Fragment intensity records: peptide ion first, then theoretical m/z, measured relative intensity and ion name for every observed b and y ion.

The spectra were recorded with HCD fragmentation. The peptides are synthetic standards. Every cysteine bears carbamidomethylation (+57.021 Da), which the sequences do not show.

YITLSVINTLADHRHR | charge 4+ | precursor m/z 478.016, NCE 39
175.119:0.710 "y1",
277.155:0.100 "b2",
303.173:1.000 "y4^2+",
312.178:0.170 "y2",
360.686:0.050 "y5^2+",
378.202:0.100 "b3",
396.205:0.120 "y6^2+",
452.747:0.080 "y7^2+",
503.270:0.200 "y8^2+",
533.295:0.040 "b14^3+",
560.292:0.430 "y9^2+",
605.338:0.210 "y4",
616.834:0.160 "y10^2+",
709.884:0.170 "y12^2+"

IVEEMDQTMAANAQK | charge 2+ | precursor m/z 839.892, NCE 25
147.113:0.140 "y1",
213.160:0.710 "b2",
275.171:0.190 "y2",
342.202:0.370 "b3",
346.208:0.270 "y3",
460.251:0.470 "y4",
471.245:0.430 "b4",
531.289:0.480 "y5",
602.326:0.690 "y6",
604.774:0.070 "y11^2+",
669.295:0.070 "y12^2+",
717.312:0.210 "b6",
733.366:0.610 "y7",
733.816:0.400 "y13^2+",
783.350:0.130 "y14^2+",
834.414:0.820 "y8",
845.371:0.200 "b7",
946.419:0.240 "b8",
962.472:0.350 "y9",
1077.499:1.000 "y10",
1148.496:0.120 "b10",
1208.540:0.580 "y11",
1219.533:0.100 "b11",
1337.582:0.380 "y12",
1404.613:0.030 "b13",
1466.625:0.390 "y13"

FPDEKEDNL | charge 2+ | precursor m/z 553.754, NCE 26
132.102:0.070 "y1",
245.128:0.090 "b2",
246.145:0.030 "y2",
360.155:0.030 "b3",
480.219:1.000 "y8^2+",
488.206:0.080 "b8^2+",
618.309:0.050 "y5",
747.352:0.060 "y6",
861.362:0.100 "b7",
862.379:0.300 "y7",
959.432:0.250 "y8",
975.405:0.070 "b8"

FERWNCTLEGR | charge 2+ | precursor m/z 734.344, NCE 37
175.119:0.330 "y1",
232.140:1.000 "y2",
277.118:0.250 "b2",
361.183:0.140 "y3",
367.174:0.030 "b5^2+",
433.219:0.230 "b3",
447.190:0.040 "b6^2+",
474.267:0.130 "y4",
497.714:0.020 "b7^2+",
575.315:0.160 "y5",
596.288:0.390 "y9^2+",
619.299:0.040 "b4",
660.809:0.050 "y10^2+",
733.342:0.120 "b5",
735.345:0.250 "y6",
849.388:0.420 "y7",
893.372:0.060 "b6",
994.420:0.160 "b7",
1035.468:0.500 "y8",
1107.504:0.120 "b8",
1236.547:0.220 "b9",
1293.568:0.060 "b10"

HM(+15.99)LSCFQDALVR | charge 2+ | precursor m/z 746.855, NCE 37
175.119:0.390 "y1",
274.187:0.060 "y2",
285.102:0.360 "b2",
387.271:0.070 "y3",
398.186:0.020 "b3",
458.309:0.820 "y4",
573.336:0.120 "y5",
645.248:0.020 "b5",
701.394:0.140 "y6",
848.462:0.230 "y7",
1008.493:0.270 "y8",
1035.402:0.010 "b8",
1095.525:0.710 "y9",
1208.609:1.000 "y10",
1355.645:0.050 "y11"

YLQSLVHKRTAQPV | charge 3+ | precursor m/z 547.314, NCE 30
118.086:0.020 "y1",
215.139:0.480 "y2",
277.155:0.200 "b2",
405.213:0.030 "b3",
468.772:0.040 "y8^2+",
518.307:0.040 "y9^2+",
574.849:0.040 "y10^2+",
618.365:0.320 "y11^2+",
649.372:0.010 "b11^2+",
671.383:0.040 "y6",
682.394:1.000 "y12^2+",
704.398:0.020 "b6",
713.402:0.390 "b12^2+",
738.936:0.430 "y13^2+",
799.478:0.050 "y7",
936.537:0.070 "y8",
1035.606:0.020 "y9"

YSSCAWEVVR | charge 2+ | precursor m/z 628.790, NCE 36
175.119:0.550 "y1",
251.103:0.200 "b2",
274.187:0.160 "y2",
373.256:0.260 "y3",
502.298:0.450 "y4",
688.378:0.910 "y5",
759.415:0.960 "y6",
919.445:0.480 "y7",
1006.477:1.000 "y8",
1093.510:0.690 "y9"

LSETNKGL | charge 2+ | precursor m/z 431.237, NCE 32
132.102:0.100 "y1",
189.123:0.050 "y2",
201.123:0.410 "b2",
317.218:0.590 "y3",
365.690:0.070 "b7^2+",
431.261:0.250 "y4",
532.309:0.460 "y5",
661.352:0.400 "y6",
730.373:0.250 "b7",
748.384:1.000 "y7"